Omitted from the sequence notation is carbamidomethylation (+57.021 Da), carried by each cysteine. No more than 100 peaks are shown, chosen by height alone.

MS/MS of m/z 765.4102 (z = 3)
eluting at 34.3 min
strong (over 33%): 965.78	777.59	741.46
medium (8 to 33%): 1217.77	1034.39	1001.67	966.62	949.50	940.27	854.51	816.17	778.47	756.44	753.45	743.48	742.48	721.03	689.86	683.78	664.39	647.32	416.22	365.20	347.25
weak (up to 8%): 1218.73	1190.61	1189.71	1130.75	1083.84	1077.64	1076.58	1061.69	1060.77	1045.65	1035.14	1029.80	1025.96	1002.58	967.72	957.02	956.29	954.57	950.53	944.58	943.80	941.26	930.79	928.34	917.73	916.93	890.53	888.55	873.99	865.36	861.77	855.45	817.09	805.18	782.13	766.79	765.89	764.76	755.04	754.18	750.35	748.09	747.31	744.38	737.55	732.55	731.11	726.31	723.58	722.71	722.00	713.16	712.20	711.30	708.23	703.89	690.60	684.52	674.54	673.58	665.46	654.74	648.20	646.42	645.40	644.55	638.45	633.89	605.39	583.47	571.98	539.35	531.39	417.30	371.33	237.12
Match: KVHPSDLGDKSEFLPLDLQR
Confidence: 99%
Mods: none | Molecular formula: C102H164N28O32 | Calculated monoisotopic mass: 2293.2066 Da | Share of listed intensity explained: 57% | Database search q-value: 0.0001 | From protein: Uncharacterized protein (Tb09.211.0950, Q38E61) | Location: 238-257 | Protein's organism: Trypanosoma brucei
Fragment ions: b3-H2O 347.25; b3 365.20; y3 416.22; y3 13C 417.30; y5 644.55; b12(2+) or b6-NH3 647.32; b6 664.39; b6 13C 665.46; y18(3+) 689.86; b13(2+) 721.03; y6 741.46; y6 13C 742.48; b14(2+) or b7 777.59; y14(2+) 816.17; y7 854.51; y7 13C 855.45; b17(2+) 940.27; b9 949.50; b9 13C 950.53; y17(2+) 965.78; y8 1001.67; y8 13C 1002.58; y18(2+) 1034.39; b10 1077.64; y9 1130.75; y10 1217.77; y10 13C 1218.73

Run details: Organism: Trypanosoma brucei brucei TREU927. Sample details: strain: TREU927; material: affinity-purified mitoribosomal small subunit assembly intermediate. The protein sample was treated with trypsin for digestion. MS used: LTQ Orbitrap Elite. Fragment masses are of low resolution, good to about 0.5 m/z.